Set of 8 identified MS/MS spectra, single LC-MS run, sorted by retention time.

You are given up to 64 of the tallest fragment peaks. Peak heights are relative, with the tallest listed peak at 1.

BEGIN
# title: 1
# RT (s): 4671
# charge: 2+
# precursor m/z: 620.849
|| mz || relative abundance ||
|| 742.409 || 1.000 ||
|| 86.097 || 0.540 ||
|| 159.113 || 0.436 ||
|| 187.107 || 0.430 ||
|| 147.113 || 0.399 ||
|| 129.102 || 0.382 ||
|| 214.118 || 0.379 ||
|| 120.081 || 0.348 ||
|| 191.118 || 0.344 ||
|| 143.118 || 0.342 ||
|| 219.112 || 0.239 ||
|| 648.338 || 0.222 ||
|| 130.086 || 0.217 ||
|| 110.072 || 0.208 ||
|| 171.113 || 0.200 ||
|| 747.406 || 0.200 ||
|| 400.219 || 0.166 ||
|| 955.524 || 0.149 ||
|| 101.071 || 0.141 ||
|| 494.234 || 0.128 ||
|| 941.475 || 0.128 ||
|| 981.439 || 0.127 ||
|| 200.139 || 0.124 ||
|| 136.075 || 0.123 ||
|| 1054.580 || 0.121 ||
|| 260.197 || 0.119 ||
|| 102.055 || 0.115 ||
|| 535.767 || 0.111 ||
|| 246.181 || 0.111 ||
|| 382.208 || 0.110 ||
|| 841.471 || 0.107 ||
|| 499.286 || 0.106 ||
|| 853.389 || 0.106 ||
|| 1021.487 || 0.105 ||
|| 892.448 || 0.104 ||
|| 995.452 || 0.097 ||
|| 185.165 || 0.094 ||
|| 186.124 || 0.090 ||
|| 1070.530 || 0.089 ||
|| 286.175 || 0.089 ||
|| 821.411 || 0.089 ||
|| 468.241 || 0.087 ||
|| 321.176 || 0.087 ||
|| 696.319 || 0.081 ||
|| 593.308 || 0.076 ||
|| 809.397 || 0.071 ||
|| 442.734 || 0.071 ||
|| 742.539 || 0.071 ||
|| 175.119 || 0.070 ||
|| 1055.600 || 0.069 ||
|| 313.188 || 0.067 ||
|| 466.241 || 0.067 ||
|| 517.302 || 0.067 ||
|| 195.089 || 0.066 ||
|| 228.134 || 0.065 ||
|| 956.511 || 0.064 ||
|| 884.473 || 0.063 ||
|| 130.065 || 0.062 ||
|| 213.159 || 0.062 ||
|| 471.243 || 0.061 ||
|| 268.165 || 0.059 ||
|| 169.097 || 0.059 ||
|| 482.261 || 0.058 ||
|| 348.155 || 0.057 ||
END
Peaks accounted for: 147.113 (y1 +K), 517.302 (y4 +LEQ), 742.409 (y7 +PAG), 841.471 (y8 +V), 955.524 (y9 +N), 1054.580 (y10 +V), 187.107 (b2 +SV), 286.175 (b3 +V), 400.219 (b4 +N), 499.286 (b5 +V), 129.102 (y1-H2O), 130.086 (y1-NH3), 169.097 (b2-H2O), 268.165 (b3-H2O), 382.208 (b4-H2O), 482.261 (b5-NH3), 159.113 (a2), 313.188 (int VVN), 468.241 (int PAGLE), 86.097 (Imm-L/I), 101.071 (Imm-Q), 102.055 (Imm-E)
Assignment: SVVNVPAGLEQK - 99%
PTMs: none | Formula: C54H93N15O18 | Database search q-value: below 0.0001
Probably co-isolated: GLEGHVMEQLK (2+), giving 171.113 (b2), 260.197 (y2), 494.234 (b5), 648.338 (y5), 747.406 (y6), 853.389 (b8), 981.439 (b9), 1070.530 (y9)

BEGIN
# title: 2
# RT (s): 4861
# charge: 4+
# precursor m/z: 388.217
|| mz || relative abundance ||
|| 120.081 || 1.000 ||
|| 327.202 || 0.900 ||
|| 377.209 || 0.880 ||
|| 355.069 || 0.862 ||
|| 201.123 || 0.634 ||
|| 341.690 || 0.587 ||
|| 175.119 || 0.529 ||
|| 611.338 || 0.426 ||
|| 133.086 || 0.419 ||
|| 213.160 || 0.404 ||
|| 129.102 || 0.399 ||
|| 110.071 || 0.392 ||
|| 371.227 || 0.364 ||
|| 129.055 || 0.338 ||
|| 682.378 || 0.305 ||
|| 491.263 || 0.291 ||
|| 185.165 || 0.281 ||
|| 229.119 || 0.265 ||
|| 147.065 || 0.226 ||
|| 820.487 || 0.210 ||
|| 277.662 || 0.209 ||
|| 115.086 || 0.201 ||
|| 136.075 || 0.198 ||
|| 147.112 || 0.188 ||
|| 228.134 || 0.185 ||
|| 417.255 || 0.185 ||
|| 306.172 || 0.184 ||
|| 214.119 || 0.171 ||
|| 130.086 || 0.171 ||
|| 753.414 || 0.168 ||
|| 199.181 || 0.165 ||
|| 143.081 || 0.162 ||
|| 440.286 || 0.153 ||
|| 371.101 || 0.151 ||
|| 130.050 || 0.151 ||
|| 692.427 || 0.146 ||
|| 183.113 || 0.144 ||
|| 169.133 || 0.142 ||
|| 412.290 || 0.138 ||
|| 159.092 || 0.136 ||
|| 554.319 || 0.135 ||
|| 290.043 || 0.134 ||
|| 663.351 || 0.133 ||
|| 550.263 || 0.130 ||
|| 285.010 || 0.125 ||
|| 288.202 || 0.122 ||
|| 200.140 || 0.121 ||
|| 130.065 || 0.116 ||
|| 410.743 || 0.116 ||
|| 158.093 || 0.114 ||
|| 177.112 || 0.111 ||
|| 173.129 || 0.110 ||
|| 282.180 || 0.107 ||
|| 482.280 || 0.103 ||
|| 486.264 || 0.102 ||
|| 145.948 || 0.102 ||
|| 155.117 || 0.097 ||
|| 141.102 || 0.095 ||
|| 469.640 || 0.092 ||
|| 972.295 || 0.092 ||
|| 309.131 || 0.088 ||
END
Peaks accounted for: 175.119 (y1 +R), 417.255 (y3 +NK), 554.319 (y4 +H), 277.662 (y4++), 611.338 (y5 +G), 306.172 (y5++), 682.378 (y6 +A), 341.690 (y6++), 228.134 (y6+++), 753.414 (y7 +A), 377.209 (y7++), 491.263 (y9++ +DL), 213.160 (b2 +IV), 327.202 (b3 +N), 440.286 (b4 +L), 158.093 (y1-NH3), 185.165 (a2), 412.290 (a4), 115.086 (int AA-CO), 143.081 (int AA), 201.123 (int DL-CO), 214.119 (int VN), 229.119 (int DL), 309.131 (int GHN), 110.071 (Imm-H)
Assignment: IVNLEDLAAGHNKR - 99%
PTMs: none | Formula: C66H112N22O21 | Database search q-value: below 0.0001

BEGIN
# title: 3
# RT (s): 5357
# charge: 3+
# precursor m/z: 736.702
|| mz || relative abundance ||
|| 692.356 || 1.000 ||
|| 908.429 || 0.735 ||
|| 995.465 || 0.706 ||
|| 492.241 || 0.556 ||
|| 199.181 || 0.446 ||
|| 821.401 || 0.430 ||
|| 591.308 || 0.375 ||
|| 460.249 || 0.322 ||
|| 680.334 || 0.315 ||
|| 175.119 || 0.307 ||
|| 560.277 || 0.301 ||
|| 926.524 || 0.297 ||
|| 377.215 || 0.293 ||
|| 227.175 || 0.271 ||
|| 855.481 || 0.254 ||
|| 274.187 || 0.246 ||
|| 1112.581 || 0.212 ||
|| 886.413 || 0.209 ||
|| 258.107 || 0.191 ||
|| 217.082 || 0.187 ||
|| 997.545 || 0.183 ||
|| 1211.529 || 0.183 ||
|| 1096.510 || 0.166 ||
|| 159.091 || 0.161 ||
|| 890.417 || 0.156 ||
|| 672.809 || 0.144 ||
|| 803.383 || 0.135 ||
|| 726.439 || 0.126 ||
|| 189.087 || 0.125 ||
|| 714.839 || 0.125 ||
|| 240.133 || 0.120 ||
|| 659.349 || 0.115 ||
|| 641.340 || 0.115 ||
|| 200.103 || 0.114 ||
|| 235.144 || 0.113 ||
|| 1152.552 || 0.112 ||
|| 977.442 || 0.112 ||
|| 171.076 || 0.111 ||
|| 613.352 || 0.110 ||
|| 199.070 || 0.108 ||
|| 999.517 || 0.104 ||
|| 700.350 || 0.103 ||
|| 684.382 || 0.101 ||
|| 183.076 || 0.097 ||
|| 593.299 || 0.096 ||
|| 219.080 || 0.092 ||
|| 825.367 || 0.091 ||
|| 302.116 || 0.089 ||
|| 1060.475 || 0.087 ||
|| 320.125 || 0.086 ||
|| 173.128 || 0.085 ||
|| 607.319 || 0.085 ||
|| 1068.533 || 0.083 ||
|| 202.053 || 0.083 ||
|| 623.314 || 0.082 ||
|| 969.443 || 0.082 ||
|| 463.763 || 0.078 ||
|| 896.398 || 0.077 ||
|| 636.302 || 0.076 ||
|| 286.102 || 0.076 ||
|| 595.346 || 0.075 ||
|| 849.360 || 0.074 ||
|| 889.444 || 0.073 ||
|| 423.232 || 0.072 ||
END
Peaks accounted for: 175.119 (y1 +R), 377.215 (y3 +TT), 492.241 (y4 +D), 591.308 (y5 +V), 692.356 (y6 +T), 821.401 (y7 +E), 908.429 (y8 +S), 995.465 (y9 +S), 1096.510 (y10 +T), 1211.529 (y11 +D), 227.175 (b2 +LL), 613.352 (b5 +EKE), 726.439 (b6 +L), 855.481 (b7 +E), 926.524 (b8 +A), 463.763 (b8++), 1112.581 (b10 +AD), 607.319 (b11++ +T), 803.383 (y7-H2O), 890.417 (y8-H2O), 595.346 (b5-H2O), 199.181 (a2), 171.076 (int TS-H2O), 189.087 (int TS), 199.070 (int DT-H2O), 217.082 (int DT), 258.107 (int AAD)
Assignment: LLEKELEAADTSSETVDTTR - 99%
PTMs: none | Formula: C91H154N24O39 | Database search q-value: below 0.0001

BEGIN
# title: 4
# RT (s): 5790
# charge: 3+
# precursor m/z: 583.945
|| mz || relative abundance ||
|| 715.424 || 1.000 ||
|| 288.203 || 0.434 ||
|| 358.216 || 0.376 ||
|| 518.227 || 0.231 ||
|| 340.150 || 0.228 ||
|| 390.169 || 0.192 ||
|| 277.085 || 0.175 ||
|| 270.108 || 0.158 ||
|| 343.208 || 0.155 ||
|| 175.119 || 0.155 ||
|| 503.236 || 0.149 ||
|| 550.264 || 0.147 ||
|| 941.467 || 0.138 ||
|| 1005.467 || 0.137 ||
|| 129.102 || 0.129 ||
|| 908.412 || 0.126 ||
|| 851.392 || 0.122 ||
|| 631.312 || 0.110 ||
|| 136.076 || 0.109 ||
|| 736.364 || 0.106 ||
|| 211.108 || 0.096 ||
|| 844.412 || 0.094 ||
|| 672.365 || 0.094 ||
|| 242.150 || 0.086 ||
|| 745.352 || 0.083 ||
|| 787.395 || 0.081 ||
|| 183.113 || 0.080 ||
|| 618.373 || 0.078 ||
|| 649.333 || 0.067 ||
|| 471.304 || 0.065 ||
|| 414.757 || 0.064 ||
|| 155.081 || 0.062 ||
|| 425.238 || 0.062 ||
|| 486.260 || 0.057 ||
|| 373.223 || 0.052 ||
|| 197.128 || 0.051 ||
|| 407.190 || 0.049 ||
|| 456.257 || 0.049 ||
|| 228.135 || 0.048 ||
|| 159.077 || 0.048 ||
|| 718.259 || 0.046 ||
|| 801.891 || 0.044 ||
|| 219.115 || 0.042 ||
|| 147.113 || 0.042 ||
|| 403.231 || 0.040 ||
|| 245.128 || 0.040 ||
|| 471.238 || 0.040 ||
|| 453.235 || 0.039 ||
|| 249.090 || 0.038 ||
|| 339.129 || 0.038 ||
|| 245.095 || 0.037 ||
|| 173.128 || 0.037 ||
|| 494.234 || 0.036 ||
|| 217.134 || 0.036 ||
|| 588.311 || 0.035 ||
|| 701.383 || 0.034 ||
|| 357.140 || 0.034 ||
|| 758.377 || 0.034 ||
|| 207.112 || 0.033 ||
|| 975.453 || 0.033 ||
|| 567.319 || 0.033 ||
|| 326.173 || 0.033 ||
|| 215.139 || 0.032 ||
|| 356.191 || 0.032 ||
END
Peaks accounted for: 175.119 (y1 +R), 288.203 (y2 +I), 403.231 (y3 +D), 550.264 (y4 +M[Oxidation]), 649.333 (y5 +V), 736.364 (y6 +S), 851.392 (y7 +D), 908.412 (y8 +G), 1005.467 (y9 +P), 503.236 (y9++), 801.891 (y14++), 277.085 (b2 +M[Oxidation]E), 390.169 (b3 +L), 518.227 (b4 +Q), 631.312 (b5 +L), 745.352 (b6 +N), 672.365 (y6-CH4SO), 787.395 (y7-CH4SO), 844.412 (y8-CH4SO), 941.467 (y9-CH4SO), 471.238 (y9-CH4SO++), 494.234 (y9-H2O++), 326.173 (b3-CH4SO), 249.090 (a2), 270.108 (int PGD), 356.191 (int QLN), 357.140 (int PGDS)
Assignment: M[Oxidation]ELQLNPGDSVM[Oxidation]DIR - 99%
PTMs: oxidation on M1 and oxidation on M12 | Formula: C71H120N20O27S2 | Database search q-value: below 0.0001

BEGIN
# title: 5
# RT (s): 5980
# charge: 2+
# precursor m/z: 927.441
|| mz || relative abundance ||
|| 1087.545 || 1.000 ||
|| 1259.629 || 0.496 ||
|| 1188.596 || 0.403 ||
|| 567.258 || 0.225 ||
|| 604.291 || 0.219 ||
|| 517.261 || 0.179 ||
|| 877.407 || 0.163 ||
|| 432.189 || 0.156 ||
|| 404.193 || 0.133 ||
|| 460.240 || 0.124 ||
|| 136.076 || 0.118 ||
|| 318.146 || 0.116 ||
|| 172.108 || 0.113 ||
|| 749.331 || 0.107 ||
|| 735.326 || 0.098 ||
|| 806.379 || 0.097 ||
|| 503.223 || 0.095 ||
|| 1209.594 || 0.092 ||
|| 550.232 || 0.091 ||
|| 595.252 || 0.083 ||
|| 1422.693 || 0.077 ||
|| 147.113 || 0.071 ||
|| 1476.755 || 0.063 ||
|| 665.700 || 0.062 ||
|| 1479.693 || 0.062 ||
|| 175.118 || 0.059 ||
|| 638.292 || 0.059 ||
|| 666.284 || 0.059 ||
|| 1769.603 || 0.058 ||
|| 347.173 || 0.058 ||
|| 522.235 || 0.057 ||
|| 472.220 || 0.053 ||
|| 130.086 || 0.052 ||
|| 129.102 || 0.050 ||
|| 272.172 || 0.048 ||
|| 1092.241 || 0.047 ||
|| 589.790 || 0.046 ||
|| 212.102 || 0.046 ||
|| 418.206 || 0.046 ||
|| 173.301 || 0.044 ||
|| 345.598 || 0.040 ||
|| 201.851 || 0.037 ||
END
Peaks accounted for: 147.113 (y1 +K), 460.240 (y4 +PSE), 517.261 (y5 +G), 604.291 (y6 +S), 735.326 (y7 +M), 806.379 (y8 +A), 877.407 (y9 +A), 1087.545 (y11 +PL), 1188.596 (y12 +T), 1259.629 (y13 +A), 1422.693 (y14 +Y), 1479.693 (y15 +G), 432.189 (b5), 595.252 (b6 +Y), 666.284 (b7 +A), 129.102 (y1-H2O), 130.086 (y1-NH3), 749.331 (b8-H2O), 404.193 (a5), 567.258 (a6), 638.292 (a7), 212.102 (int GGP), 318.146 (int PGY), 136.076 (Imm-Y)
Assignment: YGGPGYATPLAAMSGPSEK - 99%
PTMs: none | Formula: C82H124N20O27S | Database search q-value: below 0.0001

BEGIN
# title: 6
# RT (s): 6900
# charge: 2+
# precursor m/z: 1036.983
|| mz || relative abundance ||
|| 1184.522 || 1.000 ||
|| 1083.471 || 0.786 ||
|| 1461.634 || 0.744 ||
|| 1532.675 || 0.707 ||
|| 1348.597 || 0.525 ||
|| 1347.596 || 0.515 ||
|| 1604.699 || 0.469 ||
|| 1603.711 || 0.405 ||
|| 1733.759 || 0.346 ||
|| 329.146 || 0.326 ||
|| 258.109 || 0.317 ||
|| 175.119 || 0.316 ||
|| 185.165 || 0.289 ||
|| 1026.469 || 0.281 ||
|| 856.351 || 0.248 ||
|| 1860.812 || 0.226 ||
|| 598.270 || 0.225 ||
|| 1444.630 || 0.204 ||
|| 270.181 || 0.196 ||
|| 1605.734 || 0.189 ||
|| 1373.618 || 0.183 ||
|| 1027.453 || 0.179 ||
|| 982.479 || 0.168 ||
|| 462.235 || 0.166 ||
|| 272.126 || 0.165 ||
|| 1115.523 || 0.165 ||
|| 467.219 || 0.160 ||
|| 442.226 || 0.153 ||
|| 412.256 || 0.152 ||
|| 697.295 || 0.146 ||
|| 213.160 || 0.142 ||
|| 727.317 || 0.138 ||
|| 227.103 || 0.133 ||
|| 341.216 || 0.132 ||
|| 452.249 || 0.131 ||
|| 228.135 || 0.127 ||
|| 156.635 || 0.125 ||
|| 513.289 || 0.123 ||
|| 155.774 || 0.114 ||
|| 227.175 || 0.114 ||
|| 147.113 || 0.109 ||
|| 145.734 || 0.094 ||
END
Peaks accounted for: 175.119 (y1 +R), 467.219 (y3 +YE), 598.270 (y4 +M), 727.317 (y5 +E), 856.351 (y6 +E), 1026.469 (y8 +GI), 1083.471 (y9 +G), 1184.522 (y10 +T), 1347.596 (y11 +Y), 1461.634 (y12 +N), 1532.675 (y13 +A), 1603.711 (y14 +A), 1860.812 (y17 +GAE), 213.160 (b2 +LV), 270.181 (b3 +G), 341.216 (b4 +A), 1444.630 (y12-NH3), 452.249 (b5-H2O), 185.165 (a2), 228.135 (int VGA), 258.109 (int GAE), 272.126 (int AEA), 329.146 (int GAEA), 1348.597 (y11 13C)
Assignment: LVGAEAANYTGGIEEMYER - 99%
PTMs: none | Formula: C89H137N23O32S | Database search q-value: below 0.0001

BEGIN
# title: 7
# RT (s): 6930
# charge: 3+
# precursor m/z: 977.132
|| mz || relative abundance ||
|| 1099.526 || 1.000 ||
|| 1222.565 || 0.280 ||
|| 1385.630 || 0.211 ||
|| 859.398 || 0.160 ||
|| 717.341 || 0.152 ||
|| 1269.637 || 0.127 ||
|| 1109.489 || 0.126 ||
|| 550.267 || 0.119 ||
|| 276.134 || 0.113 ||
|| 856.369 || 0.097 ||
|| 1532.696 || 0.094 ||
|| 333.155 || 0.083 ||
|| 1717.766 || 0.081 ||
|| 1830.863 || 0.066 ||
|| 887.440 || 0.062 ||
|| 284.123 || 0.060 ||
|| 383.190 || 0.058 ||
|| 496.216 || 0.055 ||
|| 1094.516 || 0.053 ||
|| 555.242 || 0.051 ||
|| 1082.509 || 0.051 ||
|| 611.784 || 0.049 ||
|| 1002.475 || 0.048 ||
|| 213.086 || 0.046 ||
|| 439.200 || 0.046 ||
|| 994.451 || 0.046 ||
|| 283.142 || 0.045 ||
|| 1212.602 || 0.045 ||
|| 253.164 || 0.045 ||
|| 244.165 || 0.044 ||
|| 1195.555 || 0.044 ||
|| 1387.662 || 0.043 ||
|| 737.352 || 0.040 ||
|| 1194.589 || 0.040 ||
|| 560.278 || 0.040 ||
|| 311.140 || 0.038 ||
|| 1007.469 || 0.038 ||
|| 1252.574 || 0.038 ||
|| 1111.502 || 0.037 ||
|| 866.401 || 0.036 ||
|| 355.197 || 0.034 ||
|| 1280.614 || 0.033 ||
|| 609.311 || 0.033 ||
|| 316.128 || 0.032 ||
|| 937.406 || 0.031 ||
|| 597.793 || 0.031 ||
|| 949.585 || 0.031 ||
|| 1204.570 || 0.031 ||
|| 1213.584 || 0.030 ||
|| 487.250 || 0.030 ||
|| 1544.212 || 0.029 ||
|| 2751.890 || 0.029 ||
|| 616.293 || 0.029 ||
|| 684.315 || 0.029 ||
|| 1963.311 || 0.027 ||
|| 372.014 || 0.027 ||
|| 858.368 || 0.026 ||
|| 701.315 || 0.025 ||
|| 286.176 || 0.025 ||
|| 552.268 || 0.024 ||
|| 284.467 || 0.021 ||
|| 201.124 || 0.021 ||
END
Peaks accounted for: 244.165 (y2 +PK), 487.250 (y4 +NE), 616.293 (y5 +E), 717.341 (y6 +T), 887.440 (y8 +AV), 1002.475 (y9 +D), 1099.526 (y10 +P), 550.267 (y10++), 1212.602 (y11 +I), 1269.637 (y12 +G), 286.176 (b3 +TAL), 737.352 (b7), 866.401 (b8 +E), 994.451 (b9 +Q), 1109.489 (b10 +D), 555.242 (b10++), 1222.565 (b11 +I), 611.784 (b11++), 1385.630 (b12 +Y), 1532.696 (b13 +F), 1717.766 (b15 +QG), 859.398 (b15++), 1830.863 (b16 +I), 355.197 (y3-H2O), 1082.509 (y10-NH3), 1194.589 (y11-H2O), 597.793 (y11-H2O++), 1204.570 (b11-H2O), 684.315 (b12-H2O++), 201.124 (int VT), 213.086 (int PD), 276.134 (int FQ), 283.142 (int YF-CO), 284.123 (int PDA), 311.140 (int YF), 333.155 (int FQG), 383.190 (int GIPD), 439.200 (int YFQ), 496.216 (int YFQG)
Assignment: TALANEHEQDIYFQGIPDAVTENEPK - 99%
PTMs: none | Formula: C128H193N33O46 | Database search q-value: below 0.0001

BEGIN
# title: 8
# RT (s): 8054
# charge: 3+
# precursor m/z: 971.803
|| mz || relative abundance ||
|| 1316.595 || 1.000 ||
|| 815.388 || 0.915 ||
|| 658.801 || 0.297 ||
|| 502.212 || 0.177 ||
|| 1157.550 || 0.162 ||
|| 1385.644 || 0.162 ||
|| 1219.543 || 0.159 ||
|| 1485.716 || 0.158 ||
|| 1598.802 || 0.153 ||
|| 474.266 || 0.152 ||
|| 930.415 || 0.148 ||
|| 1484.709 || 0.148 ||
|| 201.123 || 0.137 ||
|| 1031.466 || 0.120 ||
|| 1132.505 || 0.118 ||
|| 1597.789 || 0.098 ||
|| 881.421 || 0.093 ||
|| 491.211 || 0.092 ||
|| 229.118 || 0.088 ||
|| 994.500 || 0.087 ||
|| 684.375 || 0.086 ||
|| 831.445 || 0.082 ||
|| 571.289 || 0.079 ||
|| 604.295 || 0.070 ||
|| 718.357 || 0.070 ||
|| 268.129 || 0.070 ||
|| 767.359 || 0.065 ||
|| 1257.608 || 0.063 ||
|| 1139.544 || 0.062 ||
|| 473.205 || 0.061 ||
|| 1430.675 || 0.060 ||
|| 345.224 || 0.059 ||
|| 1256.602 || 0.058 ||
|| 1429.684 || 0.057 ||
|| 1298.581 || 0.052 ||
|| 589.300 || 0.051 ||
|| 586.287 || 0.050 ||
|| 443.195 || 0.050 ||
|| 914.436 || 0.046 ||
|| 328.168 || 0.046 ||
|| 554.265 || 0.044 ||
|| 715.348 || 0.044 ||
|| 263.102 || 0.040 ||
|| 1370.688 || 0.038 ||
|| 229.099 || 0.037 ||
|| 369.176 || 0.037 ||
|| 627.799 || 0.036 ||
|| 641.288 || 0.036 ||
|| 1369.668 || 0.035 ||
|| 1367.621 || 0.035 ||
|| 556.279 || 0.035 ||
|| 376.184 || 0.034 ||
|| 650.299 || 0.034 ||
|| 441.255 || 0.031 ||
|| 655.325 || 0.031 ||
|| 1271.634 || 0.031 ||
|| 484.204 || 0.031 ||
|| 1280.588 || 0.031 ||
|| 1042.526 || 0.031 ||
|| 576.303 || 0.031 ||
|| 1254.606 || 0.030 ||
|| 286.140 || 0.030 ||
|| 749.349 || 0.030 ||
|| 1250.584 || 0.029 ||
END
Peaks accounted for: 345.224 (y3 +GLR), 474.266 (y4 +E), 589.300 (y5 +D), 815.388 (y7 +PE), 930.415 (y8 +D), 1031.466 (y9 +T), 1132.505 (y10 +T), 1219.543 (y11 +S), 1316.595 (y12 +P), 658.801 (y12++), 1429.684 (y13 +I), 715.348 (y13++), 229.118 (b2 +EV), 376.184 (b3 +F), 491.211 (b4 +D), 604.295 (b5 +I), 767.359 (b6 +Y), 914.436 (b7 +F), 1042.526 (b8 +K), 1157.550 (b9 +D), 1254.606 (b10 +P), 627.799 (b10++), 1385.644 (b11 +M), 1484.709 (b12 +V), 1597.789 (b13 +I), 571.289 (y5-H2O), 1298.581 (y12-H2O), 650.299 (y12-NH3++), 473.205 (b4-H2O), 586.287 (b5-H2O), 749.349 (b6-H2O), 1139.544 (b9-H2O), 1367.621 (b11-H2O), 201.123 (a2), 576.303 (a5), 229.099 (int PM), 263.102 (int FD), 268.129 (int PST-H2O), 286.140 (int PST), 328.168 (int PMV), 441.255 (int PMVI), 443.195 (int DPMV), 502.212 (int PSTTD), 1430.675 (y13 13C), 1485.716 (b12 13C), 1598.802 (b13 13C)
Assignment: EVFDIYFKDPMVIPSTTDPEDEGLR - 99%
PTMs: none | Formula: C131H197N29O44S | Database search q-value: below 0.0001

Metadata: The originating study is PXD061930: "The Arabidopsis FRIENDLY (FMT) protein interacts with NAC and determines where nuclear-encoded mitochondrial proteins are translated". Sample origin: Arabidopsis thaliana. Experimental condition: material: seedlings; time: 8 days growth, 6 h biotin labelling; medium: liquid medium; extract: streptavidin-purified biotinylated proteins, on-bead trypsin digest. Protease used: trypsin. The instrument used was Q Exactive Plus.